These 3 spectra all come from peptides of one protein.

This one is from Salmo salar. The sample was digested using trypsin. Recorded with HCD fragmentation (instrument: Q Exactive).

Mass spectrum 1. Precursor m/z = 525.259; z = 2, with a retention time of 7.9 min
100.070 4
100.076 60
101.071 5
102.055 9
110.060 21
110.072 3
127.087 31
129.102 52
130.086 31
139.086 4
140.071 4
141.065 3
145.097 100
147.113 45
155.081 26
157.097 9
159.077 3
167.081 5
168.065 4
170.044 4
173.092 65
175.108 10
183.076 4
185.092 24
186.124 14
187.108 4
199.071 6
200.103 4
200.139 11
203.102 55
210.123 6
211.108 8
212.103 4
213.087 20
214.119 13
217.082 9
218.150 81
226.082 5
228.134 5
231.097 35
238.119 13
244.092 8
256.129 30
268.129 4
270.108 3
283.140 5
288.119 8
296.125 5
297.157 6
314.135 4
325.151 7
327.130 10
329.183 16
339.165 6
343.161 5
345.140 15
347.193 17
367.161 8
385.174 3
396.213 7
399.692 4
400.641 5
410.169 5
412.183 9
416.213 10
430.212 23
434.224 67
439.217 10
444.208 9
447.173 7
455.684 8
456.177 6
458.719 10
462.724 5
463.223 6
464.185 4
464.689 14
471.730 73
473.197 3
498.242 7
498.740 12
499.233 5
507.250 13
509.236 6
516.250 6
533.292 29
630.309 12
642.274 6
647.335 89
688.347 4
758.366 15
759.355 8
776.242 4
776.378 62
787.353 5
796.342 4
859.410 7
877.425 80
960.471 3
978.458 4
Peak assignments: 102.055 = immonium E | 129.102 = y1-H2O+ | 130.086 = y1-NH3+ | 145.097 = a2+ | 147.113 = y1+ | 155.081 = b2-H2O+ | 173.092 = b2+ | 175.108 = internal TT-CO | 185.092 = internal TT-H2O | 186.124 = internal NV-CO | 187.108 = internal VS | 199.071 = internal SE-H2O | 200.139 = y2-H2O+ | 203.102 = internal TT | 213.087 = internal TE-H2O | 214.119 = internal NV | 217.082 = internal SE | 218.150 = y2+ | 226.082 = internal EN-H2O | 231.097 = internal TE | 244.092 = internal EN | 256.129 = b3-H2O+ | 270.108 = internal SEA-H2O | 288.119 = internal SEA | 325.151 = internal ENV-H2O | 327.130 = internal TEN-H2O | 329.183 = y3-H2O+ | 343.161 = internal ENV | 345.140 = internal TEN | 347.193 = y3+ | 385.174 = b4-H2O+ | 416.213 = y4-H2O+ | 430.212 = y8-H2O++ | 434.224 = y4+ | 439.217 = y8++ | 444.208 = internal TENV | 516.250 = p-H2O++ | 533.292 = y5+ | 630.309 = y6-NH3+ | 647.335 = y6+ | 758.366 = y7-H2O+ | 759.355 = y7-NH3+ | 776.378 = y7+ | 859.410 = y8-H2O+ | 877.425 = y8+ | 960.471 = y9-H2O+
Sequence: ATTENVSEAK - 0.99

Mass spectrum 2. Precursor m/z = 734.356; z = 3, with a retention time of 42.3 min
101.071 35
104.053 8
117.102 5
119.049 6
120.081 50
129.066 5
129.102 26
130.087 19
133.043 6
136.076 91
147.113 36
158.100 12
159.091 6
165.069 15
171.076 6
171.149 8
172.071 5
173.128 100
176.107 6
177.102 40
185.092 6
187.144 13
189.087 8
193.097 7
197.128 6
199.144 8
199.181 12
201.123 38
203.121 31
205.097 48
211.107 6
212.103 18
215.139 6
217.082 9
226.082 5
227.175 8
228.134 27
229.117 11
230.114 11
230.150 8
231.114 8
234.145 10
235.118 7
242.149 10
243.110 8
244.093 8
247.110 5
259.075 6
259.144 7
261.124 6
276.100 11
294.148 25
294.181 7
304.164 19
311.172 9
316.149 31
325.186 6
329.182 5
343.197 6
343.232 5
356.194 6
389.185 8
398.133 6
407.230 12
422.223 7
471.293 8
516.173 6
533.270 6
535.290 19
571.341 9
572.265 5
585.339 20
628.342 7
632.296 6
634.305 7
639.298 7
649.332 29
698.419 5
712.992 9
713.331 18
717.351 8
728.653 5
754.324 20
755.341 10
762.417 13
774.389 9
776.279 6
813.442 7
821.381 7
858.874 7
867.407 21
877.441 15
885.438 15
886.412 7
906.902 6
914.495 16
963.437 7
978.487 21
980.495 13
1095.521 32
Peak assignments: 101.071 = immonium Q | 104.053 = immonium M | 120.081 = immonium F | 129.102 = y1-H2O+ | 130.087 = y1-NH3+ | 136.076 = immonium Y | 147.113 = y1+ | 177.102 = a2+ | 205.097 = b2+ | 230.150 = y2-CH4SO+ | 242.149 = internal GAL | 243.110 = internal NGA | 294.148 = y2+ | 304.164 = b3+ | 311.172 = internal VQT-H2O | 325.186 = internal QTI-H2O | 329.182 = internal VQT | 343.197 = internal QTI | 343.232 = y3-CH4SO+ | 356.194 = internal INGA | 389.185 = internal GALM(+15.99) | 407.230 = y3+ | 471.293 = y5-CH4SO+ | 533.270 = b5+ | 535.290 = y5+ | 628.342 = b6-H2O+ | 649.332 = y6+ | 698.419 = y7-CH4SO+ | 762.417 = y7+ | 813.442 = y8-CH4SO+ | 877.441 = y8+ | 914.495 = y9-CH4SO+ | 978.487 = y9+
Sequence: GFVQTIQDNGYTDINGALM(+15.99)K - 0.99

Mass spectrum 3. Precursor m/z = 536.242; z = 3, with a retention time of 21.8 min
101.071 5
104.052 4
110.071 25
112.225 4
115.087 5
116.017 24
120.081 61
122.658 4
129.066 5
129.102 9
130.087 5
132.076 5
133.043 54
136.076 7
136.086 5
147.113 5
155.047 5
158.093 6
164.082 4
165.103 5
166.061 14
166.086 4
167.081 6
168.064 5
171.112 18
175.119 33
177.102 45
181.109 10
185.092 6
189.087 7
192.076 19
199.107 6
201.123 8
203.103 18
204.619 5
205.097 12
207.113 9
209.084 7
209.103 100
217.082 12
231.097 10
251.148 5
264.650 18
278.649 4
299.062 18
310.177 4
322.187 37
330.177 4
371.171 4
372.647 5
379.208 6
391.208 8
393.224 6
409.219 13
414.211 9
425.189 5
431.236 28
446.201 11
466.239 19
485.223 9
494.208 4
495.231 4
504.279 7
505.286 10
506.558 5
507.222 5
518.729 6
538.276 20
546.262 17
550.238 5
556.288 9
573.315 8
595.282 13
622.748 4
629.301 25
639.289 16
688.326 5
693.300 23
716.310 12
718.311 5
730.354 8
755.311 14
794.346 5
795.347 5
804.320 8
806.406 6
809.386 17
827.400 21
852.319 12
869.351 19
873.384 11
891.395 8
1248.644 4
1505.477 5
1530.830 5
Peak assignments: 101.071 = immonium Q | 104.052 = immonium M | 110.071 = immonium H | 120.081 = immonium F | 133.043 = immonium C(cam) | 158.093 = y1-NH3+ | 175.119 = y1+ | 181.109 = a2+ | 209.103 = b2+ | 278.649 = b5++ | 322.187 = b3+ | 391.208 = b4-H2O+ | 409.219 = b4+ | 414.211 = y3-NH3+ | 431.236 = y3+ | 446.201 = y7++ | 538.276 = b5-H2O+ | 546.262 = y4+ | 556.288 = b5+ | 629.301 = y5-CH4SO+ | 693.300 = y5+ | 794.346 = y6+ | 827.400 = y7-CH4SO+ | 873.384 = y7-H2O+ | 891.395 = y7+
Sequence: AHISFC(+57.02)PTM(+15.99)DQQR - 0.99
Probably mixed in: GFNC(+57.02)ESGFR (2+), giving 205.097 = b2+ | 379.208 = y3+ | 466.239 = y4+ | 595.282 = y5+ | 755.311 = y6+ | 869.351 = y7+

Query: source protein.
Inter-alpha-trypsin inhibitor heavy chain H3 (LOC106565822, A0A1S3LD30).

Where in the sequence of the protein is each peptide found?
AHISFCPTMDQQR (231-243), ATTENVSEAK (349-358), GFVQTIQDNGYTDINGALMK (359-378).

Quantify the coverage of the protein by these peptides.
Sequence coverage: 43/909 residues, 5%.